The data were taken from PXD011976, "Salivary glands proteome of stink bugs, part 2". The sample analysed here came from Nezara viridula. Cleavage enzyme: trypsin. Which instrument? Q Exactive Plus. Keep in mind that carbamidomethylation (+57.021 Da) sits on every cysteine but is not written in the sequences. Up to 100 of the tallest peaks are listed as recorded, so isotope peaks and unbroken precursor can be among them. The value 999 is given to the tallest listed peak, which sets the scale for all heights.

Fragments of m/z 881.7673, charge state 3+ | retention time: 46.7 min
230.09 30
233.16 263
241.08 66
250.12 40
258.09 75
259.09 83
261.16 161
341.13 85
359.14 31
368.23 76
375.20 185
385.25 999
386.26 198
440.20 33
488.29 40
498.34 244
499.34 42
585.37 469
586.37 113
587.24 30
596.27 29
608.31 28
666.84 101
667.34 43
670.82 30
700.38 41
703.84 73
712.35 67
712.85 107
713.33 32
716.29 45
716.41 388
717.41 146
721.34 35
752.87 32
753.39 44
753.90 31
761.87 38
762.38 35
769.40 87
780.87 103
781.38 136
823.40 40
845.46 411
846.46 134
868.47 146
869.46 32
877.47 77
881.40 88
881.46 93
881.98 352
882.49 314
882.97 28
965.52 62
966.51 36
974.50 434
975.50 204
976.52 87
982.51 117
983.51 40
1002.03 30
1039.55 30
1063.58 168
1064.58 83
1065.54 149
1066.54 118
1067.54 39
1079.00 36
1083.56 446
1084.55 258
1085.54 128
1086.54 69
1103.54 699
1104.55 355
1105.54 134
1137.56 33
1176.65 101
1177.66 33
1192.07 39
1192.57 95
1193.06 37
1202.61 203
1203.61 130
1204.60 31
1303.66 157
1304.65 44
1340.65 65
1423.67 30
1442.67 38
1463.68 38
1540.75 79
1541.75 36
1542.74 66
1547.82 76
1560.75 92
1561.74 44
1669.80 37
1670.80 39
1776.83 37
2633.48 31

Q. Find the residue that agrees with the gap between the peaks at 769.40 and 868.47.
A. Gap 99.07: valine (V), residue mass 99.07.

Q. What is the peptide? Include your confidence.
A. LFNISGHVNTPCTVEEEMSIPLR [99%]

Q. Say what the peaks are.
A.
  230.09 internal PC-CO
  233.16 a2
  241.08 internal EE-H2O
  258.09 internal PC
  259.09 internal EE
  261.16 b2
  341.13 internal TPC-H2O
  359.14 internal TPC
  368.23 y3-NH3
  375.20 b3
  385.25 y3
  386.26 y3 isotope
  488.29 b4
  498.34 y4
  499.34 y4 isotope
  585.37 y5
  586.37 y5 isotope
  670.82 b12++
  712.35 b13-H2O++
  716.29 internal PCTVEE
  716.41 y6
  717.41 y6 isotope
  721.34 b13++
  761.87 b14-H2O++
  762.38 b14-H2O++ isotope
  769.40 b7
  780.87 y13++
  781.38 y13++ isotope
  845.46 y7
  846.46 y7 isotope
  868.47 b8
  869.46 b8 isotope
  974.50 y8
  975.50 y8 isotope
  982.51 b9
  983.51 b9 isotope
  1065.54 b10-H2O
  1066.54 b10-H2O isotope
  1067.54 b10-H2O 2nd isotope
  1083.56 b10
  1084.55 b10 isotope
  1085.54 y9-H2O
  1086.54 y9-H2O isotope
  1103.54 y9
  1104.55 y9 isotope
  1105.54 y9 2nd isotope
  1192.07 y21++
  1192.57 y21++ isotope
  1193.06 y21++ 2nd isotope
  1202.61 y10
  1203.61 y10 isotope
  1303.66 y11
  1304.65 y11 isotope
  1340.65 b12
  1423.67 b13-H2O
  1463.68 y12
  1540.75 b14
  1541.75 b14 isotope
  1542.74 y13-H2O
  1560.75 y13
  1561.74 y13 isotope
  1669.80 b15
  1670.80 b15 isotope

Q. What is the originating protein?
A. NADH dehydrogenase [ubiquinone] flavoprotein 1, mitochondrial (NEZAVI_LOCUS6902, A0A9P0H7P9), residues 284 to 306.

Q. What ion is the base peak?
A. Ion y3 is the peak at m/z 385.25: the last 3 residues (PLR), charge 1+.

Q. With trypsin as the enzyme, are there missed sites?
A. No, none.